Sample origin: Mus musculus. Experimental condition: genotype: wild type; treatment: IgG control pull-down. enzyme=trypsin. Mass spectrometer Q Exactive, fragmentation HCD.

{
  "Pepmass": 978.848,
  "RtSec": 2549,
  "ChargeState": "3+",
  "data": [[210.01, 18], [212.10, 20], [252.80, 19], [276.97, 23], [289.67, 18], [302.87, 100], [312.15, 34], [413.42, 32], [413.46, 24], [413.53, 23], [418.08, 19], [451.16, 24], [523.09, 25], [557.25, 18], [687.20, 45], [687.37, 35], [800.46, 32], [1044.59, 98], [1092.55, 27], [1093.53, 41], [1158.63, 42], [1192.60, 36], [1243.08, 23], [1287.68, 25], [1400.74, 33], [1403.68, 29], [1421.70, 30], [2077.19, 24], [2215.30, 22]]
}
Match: [Delta:H(2)C(2)]-LGDPAEYAHLVQTIIENPFLNGEVIR (doubtful)
Measured neutral mass: 2933.522 Da
What each peak is: y6 (687.37), y7 (800.46), y9 (1044.59), y10 (1158.63), y11 (1287.68), y12 (1400.74), b3 (312.15), b10 (1093.53), b11 (1192.60), b13 (1421.70), b13-H2O (1403.68), int(NP) (212.10)